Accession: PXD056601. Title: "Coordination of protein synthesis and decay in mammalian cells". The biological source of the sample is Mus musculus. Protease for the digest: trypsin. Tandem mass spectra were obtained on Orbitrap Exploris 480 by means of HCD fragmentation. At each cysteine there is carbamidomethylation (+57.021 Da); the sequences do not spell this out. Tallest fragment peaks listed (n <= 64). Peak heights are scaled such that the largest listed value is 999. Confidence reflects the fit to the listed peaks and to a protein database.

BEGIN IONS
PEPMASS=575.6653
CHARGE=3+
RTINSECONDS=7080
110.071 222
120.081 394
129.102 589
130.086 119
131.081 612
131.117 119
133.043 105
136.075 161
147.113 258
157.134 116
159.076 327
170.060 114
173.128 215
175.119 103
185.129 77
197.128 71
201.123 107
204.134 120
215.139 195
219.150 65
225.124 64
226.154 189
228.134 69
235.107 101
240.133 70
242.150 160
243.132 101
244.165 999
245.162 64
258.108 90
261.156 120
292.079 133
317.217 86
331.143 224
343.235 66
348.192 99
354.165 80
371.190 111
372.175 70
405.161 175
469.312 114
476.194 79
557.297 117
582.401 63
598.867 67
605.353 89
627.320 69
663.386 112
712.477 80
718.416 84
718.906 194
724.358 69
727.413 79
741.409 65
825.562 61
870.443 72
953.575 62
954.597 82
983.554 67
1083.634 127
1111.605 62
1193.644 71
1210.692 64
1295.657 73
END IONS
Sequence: SALQELEELKQIVPK (prob. 0.99)
Modifications: none
Molecular formula: C77H133N19O25
Cleavages seen: 11 of 14
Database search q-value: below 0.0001
From protein: Cell division cycle protein 27 homolog (Cdc27, A2A6Q5)
Protein's organism: Mus musculus
Precursor neutral mass: 1723.974 Da
Residues whose order the peaks leave open: S1-A2, K10-I12
Fragment matches:
147.113 → y1
244.165 → y2
343.235 → y3
712.477 → y6
825.562 → y7
954.597 → y8
1083.634 → y9
598.867 → y10++
663.386 → y11++
727.413 → y12++
159.076 → b2
741.409 → b13++
129.102 → y1-H2O
130.086 → y1-NH3
226.154 → y2-H2O
718.416 → y12-H2O++
718.906 → y12-NH3++
131.081 → a2
354.165 → int ELE-H2O
371.190 → int LQE
372.175 → int ELE
469.312 → int KQIV